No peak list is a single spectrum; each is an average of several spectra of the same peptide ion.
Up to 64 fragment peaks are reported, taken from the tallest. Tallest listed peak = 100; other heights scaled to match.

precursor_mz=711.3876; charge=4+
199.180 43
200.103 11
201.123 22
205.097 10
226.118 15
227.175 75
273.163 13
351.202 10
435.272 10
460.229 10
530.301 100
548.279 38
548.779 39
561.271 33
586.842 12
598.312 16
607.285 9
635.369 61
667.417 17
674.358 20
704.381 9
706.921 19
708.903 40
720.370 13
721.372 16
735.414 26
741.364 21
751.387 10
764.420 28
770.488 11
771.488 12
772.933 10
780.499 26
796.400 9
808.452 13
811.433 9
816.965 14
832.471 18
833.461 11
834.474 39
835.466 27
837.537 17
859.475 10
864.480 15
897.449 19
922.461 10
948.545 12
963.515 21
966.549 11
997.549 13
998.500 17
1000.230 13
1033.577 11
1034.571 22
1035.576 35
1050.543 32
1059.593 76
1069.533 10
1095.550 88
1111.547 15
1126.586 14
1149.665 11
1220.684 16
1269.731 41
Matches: {"KPGLTLGIGC(+57.02)ETAQFPLPQVGKDLFR": 0.99}
Modified residues: carbamidomethylation on C10 | Elemental formula: C129H208N34O36S | Share of listed intensity explained: 33% | Cleavages seen: 12 of 25 | Protein: Glutamate--cysteine ligase (gshA, P0A6W9) | Location: 386-411 | Protein's organism: Escherichia coli | Order not shown by the fragments: K1-G7, G9-C10, P18-V20, G21-D23, L24-R26
Fragment ions: y3 = 435.27, y9²⁺ = 530.30, y10²⁺ = 586.84, y11²⁺ = 635.37, b7 = 667.42, y12²⁺ = 708.90, y6 = 735.41, y13-NH3²⁺ = 764.42, y13²⁺ = 772.93, b8 = 780.50, y14²⁺ = 808.45, b10 = 997.55, y9 = 1059.59, b11 = 1126.59, y11 = 1269.73

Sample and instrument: Material from Escherichia coli was analysed. Fragmentation: HCD.